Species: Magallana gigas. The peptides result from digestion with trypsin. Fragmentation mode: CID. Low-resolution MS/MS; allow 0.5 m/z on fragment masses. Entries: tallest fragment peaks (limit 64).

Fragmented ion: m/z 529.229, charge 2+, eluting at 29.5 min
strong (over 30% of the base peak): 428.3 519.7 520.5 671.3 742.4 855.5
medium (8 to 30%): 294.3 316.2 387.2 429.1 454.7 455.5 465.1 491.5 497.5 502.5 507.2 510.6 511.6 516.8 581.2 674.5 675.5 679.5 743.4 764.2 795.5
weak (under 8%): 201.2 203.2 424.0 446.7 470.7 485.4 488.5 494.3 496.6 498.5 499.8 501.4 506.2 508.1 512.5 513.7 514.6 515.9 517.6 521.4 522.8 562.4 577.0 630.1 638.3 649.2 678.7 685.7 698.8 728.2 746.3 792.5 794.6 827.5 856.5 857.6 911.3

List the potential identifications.
SDIAM[Oxidation]DDFK, 0.99

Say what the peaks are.
294.3 (y2), 671.3 (y5), 742.4 (y6), 855.5 (y7), 428.3 (y7^2+), 203.2 (b2), 316.2 (b3), 387.2 (b4), 649.2 (b6), 764.2 (b7), 911.3 (b8), 507.2 (y4-17), 746.3 (b7-18), 520.5 (precursor-18^2+), 508.1 (y4-17 iso1), 743.4 (y6 iso1), 856.5 (y7 iso1)

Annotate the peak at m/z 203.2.
m/z 203.2 is b2: the first 2 residues (SD), charge 1+.

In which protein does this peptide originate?
Deleted in malignant brain tumors 1 protein (A0A8W8NNA0), residues 2451 to 2459.

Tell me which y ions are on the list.
y2, y5, y6 and y7.